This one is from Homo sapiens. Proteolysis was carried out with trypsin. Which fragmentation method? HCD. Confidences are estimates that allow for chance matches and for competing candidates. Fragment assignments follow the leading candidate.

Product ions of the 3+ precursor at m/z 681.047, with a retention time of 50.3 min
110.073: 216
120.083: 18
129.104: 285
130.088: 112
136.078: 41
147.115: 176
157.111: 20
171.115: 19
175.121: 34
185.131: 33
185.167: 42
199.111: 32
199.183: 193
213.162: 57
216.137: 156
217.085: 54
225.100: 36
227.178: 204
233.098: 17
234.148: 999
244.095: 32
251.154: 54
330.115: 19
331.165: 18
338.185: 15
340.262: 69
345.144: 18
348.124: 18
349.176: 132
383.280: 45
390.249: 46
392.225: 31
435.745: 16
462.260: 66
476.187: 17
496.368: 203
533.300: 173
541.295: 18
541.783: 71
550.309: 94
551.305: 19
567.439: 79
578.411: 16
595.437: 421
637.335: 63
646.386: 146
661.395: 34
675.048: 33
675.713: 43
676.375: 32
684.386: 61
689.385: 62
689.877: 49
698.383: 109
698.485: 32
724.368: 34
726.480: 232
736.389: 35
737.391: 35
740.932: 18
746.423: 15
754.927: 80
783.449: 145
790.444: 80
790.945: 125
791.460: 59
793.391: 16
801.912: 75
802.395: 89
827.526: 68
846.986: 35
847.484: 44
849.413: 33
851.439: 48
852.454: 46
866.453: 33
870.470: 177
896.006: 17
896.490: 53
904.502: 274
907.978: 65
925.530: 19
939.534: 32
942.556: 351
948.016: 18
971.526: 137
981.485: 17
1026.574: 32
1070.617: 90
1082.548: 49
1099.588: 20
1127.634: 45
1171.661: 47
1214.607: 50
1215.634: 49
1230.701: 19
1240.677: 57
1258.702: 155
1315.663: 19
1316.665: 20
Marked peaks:
- 147.115: y1
- 234.148: y2
- 349.176: y3
- 462.260: y4
- 533.300: y5
- 646.386: y6
- 783.449: y7
- 392.225: y7++
- 870.470: y8
- 435.745: y8++
- 971.526: y9
- 1099.588: y10
- 1214.607: y11
- 1315.663: y12
- 383.280: b3
- 496.368: b4
- 595.437: b5
- 726.480: b6
- 827.526: b7
- 942.556: b8
- 1070.617: b9
- 1171.661: b10
- 1258.702: b11
- 698.383: b12++
- 754.927: b13++
- 790.444: b14++
- 846.986: b15++
- 904.502: b16++
- 948.016: b17++
- 129.104: y1-H2O
- 130.088: y1-NH3
- 216.137: y2-H2O
- 331.165: y3-H2O
- 541.295: y10-H2O++
- 541.783: y10-NH3++
- 578.411: b5-NH3
- 925.530: b8-NH3
- 1240.677: b11-H2O
- 689.385: b12-H2O++
- 689.877: b12-NH3++
- 567.439: a5
- 698.485: a6
- 1230.701: a11
- 675.048: p-H2O+++
- 185.131: int. LA
- 185.167: int. LV-CO
- 199.183: int. LL-CO
- 213.162: int. LV
- 217.085: int. TD
- 225.100: int. SH
- 227.178: int. LL
- 233.098: int. MT
- 244.095: int. DQ
- 251.154: int. HL
- 330.115: int. MTD-H2O
- 338.185: int. SHL
- 340.262: int. LLL
- 345.144: int. TDQ
- 348.124: int. MTD
- 476.187: int. MTDQ
- 110.073: immonium H
- 790.945: b14++ iso1
- 847.484: b15++ iso1
- 1316.665: y12 iso1
Candidate peptides:
1) RLLLVMTDQTSHLALDSK	firm, 99%
Elemental formula: C88H153N25O28S
Theoretical neutral mass: 2040.1038 Da
Explained intensity: 82%
Backbone bonds with an ion: 15 of 17
Species: Homo sapiens
Precursor neutral mass: 2040.119 Da